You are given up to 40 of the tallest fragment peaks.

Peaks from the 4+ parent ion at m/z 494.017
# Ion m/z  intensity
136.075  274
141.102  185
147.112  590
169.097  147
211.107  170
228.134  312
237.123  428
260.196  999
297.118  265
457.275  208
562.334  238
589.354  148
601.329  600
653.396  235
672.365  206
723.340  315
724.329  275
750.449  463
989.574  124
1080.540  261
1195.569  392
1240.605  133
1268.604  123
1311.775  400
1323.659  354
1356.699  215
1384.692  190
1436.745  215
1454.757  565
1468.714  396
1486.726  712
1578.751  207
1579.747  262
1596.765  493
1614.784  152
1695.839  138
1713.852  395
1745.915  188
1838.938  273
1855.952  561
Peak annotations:
136.075  Y immonium
147.112  y1
211.107  b2-NH3
228.134  b2
260.196  y2
589.354  y5
1356.699  a11
1384.692  b11
1436.745  y12-H2O
1454.757  y12
1468.714  b12-NH3
1695.839  b14-H2O
1713.852  b14
1745.915  y14
1855.952  y15-H2O
Sequences that fit:
1. VQYKDSLREQHTLDIK - probable, 90%
Elemental formula: C86H141N25O28 | Monoisotopic mass: 1972.0378 Da | Backbone bonds with an ion: 5 of 15 | Measured neutral mass: 1972.039 Da | Stretches of unproven order: V1-Q2, Y3-K4, D5-H11, T12-D14

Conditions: organism=Nitrososphaera viennensis EN76. Experimental condition: strain: EN76; material: membrane fraction; medium: freshwater medium with ammonium chloride and pyruvate; setting: continuous bioreactor culture; extract: n-dodecyl-beta-D-maltoside solubilised membrane proteins, gel bands. Proteolytic enzyme: trypsin. Measured on Q Exactive HF. Note that fragments of known charge are reported as if singly charged.